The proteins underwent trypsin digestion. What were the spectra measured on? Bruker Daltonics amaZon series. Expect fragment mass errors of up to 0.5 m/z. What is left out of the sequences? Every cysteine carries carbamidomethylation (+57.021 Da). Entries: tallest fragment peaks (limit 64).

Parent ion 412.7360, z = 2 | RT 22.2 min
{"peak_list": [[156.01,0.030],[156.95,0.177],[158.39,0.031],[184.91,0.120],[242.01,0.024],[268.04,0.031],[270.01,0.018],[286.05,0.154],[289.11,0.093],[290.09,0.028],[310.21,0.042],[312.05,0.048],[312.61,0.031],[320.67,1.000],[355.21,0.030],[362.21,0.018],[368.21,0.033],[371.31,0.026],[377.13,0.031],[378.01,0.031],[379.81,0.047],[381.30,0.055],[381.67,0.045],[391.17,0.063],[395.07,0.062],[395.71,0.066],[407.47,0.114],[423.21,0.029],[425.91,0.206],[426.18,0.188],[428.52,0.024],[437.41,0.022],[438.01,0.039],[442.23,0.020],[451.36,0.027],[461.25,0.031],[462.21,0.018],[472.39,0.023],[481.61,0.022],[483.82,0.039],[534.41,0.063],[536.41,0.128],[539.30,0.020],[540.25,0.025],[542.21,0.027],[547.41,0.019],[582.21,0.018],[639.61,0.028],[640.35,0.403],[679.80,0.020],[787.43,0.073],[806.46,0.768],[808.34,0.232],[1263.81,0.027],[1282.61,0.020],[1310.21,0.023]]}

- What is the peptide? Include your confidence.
  AITLHNR
P(correct): 0.95

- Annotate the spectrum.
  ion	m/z
y5++	320.67
y5	640.35
y3	425.91
a2 or y1-H2O	156.95
b3	286.05
b5	536.41
b2	184.91
y2	289.11
b4-H2O	381.30
b3-H2O	268.04
y6++	377.13
a4	371.31
y4	539.30

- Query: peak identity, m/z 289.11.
  The ion y2 accounts for m/z 289.11: the last 2 residues (NR), charge 1+.

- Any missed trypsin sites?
  None were missed.

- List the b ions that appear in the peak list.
  b2, b3 and b5.